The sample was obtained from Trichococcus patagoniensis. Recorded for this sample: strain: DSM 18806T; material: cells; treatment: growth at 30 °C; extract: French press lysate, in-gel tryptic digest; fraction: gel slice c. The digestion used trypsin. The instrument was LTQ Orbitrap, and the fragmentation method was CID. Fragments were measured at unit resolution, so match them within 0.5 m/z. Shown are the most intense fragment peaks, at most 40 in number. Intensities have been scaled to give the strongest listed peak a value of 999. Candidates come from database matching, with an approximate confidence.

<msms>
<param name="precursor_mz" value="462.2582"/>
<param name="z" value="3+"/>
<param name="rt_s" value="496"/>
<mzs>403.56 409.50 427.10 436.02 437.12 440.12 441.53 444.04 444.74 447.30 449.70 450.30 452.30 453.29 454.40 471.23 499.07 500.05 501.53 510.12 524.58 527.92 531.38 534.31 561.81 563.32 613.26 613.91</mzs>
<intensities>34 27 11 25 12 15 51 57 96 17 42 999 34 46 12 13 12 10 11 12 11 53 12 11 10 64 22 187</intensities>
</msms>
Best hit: GTTALNAGKTVHSK
Certainty: good
Mods: none
Chemical formula: C58H101N19O20
Error: +4.1 ppm
Protein: GntR family transcriptional regulator (C8U37_1196, A0A2T5IDS7)
Location: 85-98
Neutral mass: 1383.753 Da
Order taken from the database: G1-T2, L5-K14
Ions assigned:
452.30 → y4-H2O
453.29 → y4-NH3
454.40 → y4-NH3 isotope
527.92 → y10++
563.32 → y11++
613.91 → y12++